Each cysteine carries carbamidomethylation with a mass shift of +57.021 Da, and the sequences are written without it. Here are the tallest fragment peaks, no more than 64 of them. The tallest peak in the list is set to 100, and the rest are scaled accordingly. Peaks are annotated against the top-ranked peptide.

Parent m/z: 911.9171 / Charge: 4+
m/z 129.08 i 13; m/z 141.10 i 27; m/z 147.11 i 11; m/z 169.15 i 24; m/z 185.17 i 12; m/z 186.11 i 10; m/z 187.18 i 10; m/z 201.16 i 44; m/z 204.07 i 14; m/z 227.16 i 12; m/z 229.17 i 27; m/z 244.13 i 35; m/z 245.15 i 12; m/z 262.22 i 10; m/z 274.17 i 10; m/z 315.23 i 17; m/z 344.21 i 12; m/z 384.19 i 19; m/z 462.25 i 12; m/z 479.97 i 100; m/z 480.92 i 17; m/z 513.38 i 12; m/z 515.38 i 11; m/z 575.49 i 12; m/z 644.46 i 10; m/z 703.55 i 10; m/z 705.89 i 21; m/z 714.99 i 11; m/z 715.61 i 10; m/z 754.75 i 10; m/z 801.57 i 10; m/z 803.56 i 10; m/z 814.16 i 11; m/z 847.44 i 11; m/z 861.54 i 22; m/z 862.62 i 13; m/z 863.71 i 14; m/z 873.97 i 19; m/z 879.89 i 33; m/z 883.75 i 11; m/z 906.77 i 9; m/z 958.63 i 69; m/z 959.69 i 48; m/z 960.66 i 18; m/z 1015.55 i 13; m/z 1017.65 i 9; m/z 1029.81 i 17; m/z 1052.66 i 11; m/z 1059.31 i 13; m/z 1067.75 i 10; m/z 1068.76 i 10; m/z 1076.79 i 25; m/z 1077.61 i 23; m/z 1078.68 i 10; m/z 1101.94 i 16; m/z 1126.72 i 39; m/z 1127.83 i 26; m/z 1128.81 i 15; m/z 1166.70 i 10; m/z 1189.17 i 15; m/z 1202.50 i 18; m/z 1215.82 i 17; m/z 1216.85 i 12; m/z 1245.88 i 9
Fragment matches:
- 147.11: y1
- 201.16: a2
- 227.16: y2-NH3
- 229.17: b2
- 244.13: y2
- 315.23: y3
- 344.21: b3
- 462.25: y4
- 479.97: y9++
- 515.38: y10++
- 575.49: y5
- 703.55: y6
- 801.57: b7
- 861.54: y8
- 862.62: y8 13C
- 958.63: y9
- 959.69: y9 13C
- 1076.79: b20-H3PO4++
- 1126.72: y11
- 1127.83: y11 13C
Sequence: VEDATEREEEGDEGGQTHLS(ph)PTAPAPSAQLFAPK
Confidence: likely, 80%
Competing matches: VEDATEREEEGDEGGQTHLSPT(ph)APAPSAQLFAPK (long shot, 10%); VEDATEREEEGDEGGQT(ph)HLSPTAPAPSAQLFAPK (long shot, 5%)
Source protein: Myotubularin-related protein 5 (SBF1, O95248)
Protein positions: 99-132
Taxon: Homo sapiens

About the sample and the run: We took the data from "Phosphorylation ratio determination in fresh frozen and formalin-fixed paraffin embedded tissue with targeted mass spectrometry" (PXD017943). The material is from Homo sapiens. Sample details: material: fresh frozen brain tissue; clinical group: normal brain. Analysis was carried out on Orbitrap Fusion Lumos. MS2 resolution: low (0.5 m/z tolerance).